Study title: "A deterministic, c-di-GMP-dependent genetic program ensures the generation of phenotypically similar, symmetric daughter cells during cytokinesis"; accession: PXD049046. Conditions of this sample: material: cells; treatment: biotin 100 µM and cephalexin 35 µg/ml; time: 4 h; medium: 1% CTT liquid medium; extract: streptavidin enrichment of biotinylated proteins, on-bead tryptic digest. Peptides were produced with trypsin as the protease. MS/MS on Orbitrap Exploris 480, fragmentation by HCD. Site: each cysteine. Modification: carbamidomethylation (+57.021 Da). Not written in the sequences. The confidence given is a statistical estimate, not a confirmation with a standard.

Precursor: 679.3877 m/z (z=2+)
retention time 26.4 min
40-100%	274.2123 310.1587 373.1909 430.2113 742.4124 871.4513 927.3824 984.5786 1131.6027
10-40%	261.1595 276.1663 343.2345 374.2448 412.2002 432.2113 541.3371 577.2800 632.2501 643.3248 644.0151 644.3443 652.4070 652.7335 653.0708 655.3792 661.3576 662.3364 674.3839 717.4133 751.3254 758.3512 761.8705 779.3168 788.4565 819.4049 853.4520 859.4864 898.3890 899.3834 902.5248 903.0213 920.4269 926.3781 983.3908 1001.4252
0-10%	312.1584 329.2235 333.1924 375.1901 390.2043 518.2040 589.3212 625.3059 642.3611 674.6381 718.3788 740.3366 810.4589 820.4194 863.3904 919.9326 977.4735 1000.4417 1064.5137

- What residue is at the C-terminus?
  Lysine [K].

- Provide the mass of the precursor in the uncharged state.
  (m/z − 1.00728) × 2 = 1356.761 Da.

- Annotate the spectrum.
  343.23  y(3)
374.24  b(3)
390.20  internal-FIE
541.34  y(5)
655.38  y(6)
742.41  y(7)
853.45  y(8)-H2O
871.45  y(8)
1131.60  y(10)

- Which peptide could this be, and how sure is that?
  LLFIESNPTPVK 0.99

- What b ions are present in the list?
  b3.

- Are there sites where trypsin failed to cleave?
  No site was missed.